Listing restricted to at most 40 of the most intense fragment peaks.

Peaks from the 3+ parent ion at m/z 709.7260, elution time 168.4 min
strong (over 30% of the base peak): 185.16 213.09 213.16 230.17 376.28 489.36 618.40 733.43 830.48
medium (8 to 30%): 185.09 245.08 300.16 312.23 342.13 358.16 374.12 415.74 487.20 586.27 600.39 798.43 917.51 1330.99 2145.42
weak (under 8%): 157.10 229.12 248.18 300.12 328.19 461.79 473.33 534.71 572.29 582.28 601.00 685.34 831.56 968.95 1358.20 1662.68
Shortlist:
* LVVLDEELEGISPDELK[TMT6plex] [0.99]
Elemental formula: C92[13C]4H160N19[15N]O33 | Backbone bonds with an ion: 8 of 16 | Protein match: Glia maturation factor beta (GMFB, P60983)
Peak identities:
* 157.10 = internal SP-CO
* 185.09 = internal SP
* 185.16 = a(2)
* 213.09 = internal PD
* 213.16 = b(2)
* 229.12 = internal LD
* 230.17 = intact tag
* 245.08 = internal DE
* 300.12 = internal SPD
* 300.16 = internal LEG
* 312.23 = b(3)
* 328.19 = internal VLD
* 342.13 = internal PDE
* 358.16 = internal LDE
* 374.12 = internal DEE
* 376.28 = y(1)
* 415.74 = y(5) 2+
* 487.20 = internal LDEE
* 489.36 = y(2)
* 600.39 = y(3)-H2O
* 618.40 = y(3)
* 733.43 = y(4)
* 830.48 = y(5)
* 917.51 = y(6)

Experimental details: Organism of origin: Homo sapiens. The digesting enzyme was trypsin. Run on Q Exactive, fragmented with HCD.